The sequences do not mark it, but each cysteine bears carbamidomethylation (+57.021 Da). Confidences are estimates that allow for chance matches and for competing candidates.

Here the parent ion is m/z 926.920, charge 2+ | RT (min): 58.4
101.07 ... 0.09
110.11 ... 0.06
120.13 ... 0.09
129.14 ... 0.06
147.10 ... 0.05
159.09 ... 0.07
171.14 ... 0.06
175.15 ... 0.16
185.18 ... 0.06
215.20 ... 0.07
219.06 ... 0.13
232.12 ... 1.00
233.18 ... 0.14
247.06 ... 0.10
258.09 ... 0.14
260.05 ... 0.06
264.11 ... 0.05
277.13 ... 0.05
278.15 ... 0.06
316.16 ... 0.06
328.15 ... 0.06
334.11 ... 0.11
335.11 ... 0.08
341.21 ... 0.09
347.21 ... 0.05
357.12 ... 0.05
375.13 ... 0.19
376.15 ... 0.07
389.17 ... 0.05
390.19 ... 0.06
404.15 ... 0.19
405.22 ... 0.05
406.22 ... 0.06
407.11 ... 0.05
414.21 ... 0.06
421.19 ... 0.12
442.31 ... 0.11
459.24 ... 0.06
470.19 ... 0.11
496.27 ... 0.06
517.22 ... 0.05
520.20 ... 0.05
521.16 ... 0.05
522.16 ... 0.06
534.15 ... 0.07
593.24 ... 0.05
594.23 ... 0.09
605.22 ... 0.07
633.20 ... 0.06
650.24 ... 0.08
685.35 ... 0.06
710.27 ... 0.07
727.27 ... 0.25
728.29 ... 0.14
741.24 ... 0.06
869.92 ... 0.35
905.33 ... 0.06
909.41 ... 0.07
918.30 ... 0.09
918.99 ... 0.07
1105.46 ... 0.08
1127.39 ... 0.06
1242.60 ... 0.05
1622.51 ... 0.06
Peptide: DMQFATFQ[Deamidated]RPPEGDGR [65%]; DMQFATFQR[Deamidated]PPEGDGR [10%]
Same sequence; the site is what is uncertain.
Precursor neutral mass: 1851.825 Da
Assignments (top candidate): {"175.15": "y(1) +R", "232.12": "y(2) +G", "404.15": "y(4) +GD", "727.27": "y(7) +PPE", "442.31": "y(8)^2+ +R", "247.06": "b(2) +DM", "375.13": "b(3) +Q", "522.16": "b(4) +F", "593.24": "b(5) +A", "215.20": "y(2)-NH3", "710.27": "y(7)-NH3", "1242.60": "y(11)-H2O", "357.12": "b(3)-H2O", "219.06": "a(2)", "120.13": "Imm-F", "376.15": "b(3) isotope", "405.22": "y(4) isotope", "728.29": "y(7) isotope"}

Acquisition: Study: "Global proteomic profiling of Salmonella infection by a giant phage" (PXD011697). The sample derives from Salmonella phage SPN3US. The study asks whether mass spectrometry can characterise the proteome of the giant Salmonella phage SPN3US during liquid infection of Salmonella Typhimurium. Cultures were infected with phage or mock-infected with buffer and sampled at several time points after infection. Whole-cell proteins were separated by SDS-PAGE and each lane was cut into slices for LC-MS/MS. Recorded for this sample: material: cells; medium: M9CA medium with glucose. Proteins were cut into peptides with trypsin. Instrument of acquisition: Orbitrap Fusion Lumos. Fragments were measured at unit resolution, so match them within 0.5 m/z.